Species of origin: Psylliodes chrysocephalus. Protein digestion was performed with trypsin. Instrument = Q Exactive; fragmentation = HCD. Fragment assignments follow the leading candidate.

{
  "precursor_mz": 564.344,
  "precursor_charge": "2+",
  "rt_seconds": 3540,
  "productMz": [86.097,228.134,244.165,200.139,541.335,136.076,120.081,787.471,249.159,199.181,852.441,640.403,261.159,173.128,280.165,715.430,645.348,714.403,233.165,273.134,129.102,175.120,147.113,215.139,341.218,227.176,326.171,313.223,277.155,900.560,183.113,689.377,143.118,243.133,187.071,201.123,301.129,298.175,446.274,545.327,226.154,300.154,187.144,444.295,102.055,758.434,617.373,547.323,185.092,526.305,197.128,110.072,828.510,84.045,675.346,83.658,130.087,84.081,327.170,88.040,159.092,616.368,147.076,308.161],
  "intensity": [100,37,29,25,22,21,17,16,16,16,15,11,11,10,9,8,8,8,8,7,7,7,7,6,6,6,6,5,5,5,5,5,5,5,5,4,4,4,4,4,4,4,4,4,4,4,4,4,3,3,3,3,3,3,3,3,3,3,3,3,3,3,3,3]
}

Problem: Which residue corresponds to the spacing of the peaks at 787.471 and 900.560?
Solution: Spacing 113.089 -> leucine or isoleucine (L/I), residue mass 113.084.

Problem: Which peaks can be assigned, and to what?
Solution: 147.113 -> y1 +K, 244.165 -> y2 +P, 541.335 -> y5 +PSI, 640.403 -> y6 +V, 787.471 -> y7 +F, 900.560 -> y8 +I, 228.134 -> b3 +GGI, 341.218 -> b4 +I, 129.102 -> y1-H2O, 130.087 -> y1-NH3, 226.154 -> y2-H2O, 200.139 -> a3, 313.223 -> a4, 173.128 -> internal-SI-CO, 183.113 -> internal-SI-H2O, 185.092 -> internal-PS, 197.128 -> internal-VP, 199.181 -> internal-II-CO, 201.123 -> internal-SI, 227.176 -> internal-II, 233.165 -> internal-IF-CO, 261.159 -> internal-IF, 280.165 -> internal-PSI-H2O, 298.175 -> internal-PSI, 84.081 -> immonium K-NH3, 86.097 -> immonium L/I, 120.081 -> immonium F

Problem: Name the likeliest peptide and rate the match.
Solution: GGIIFVPSIPK [almost certain]

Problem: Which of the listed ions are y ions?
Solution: y1, y2, y5, y6, y7 and y8.

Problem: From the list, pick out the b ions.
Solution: b3 and b4.

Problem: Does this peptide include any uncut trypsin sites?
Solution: No site was missed.

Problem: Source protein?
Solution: Luciferin 4-monooxygenase (PSYICH_LOCUS13483, A0A9P0D2T8), residues 511 to 521.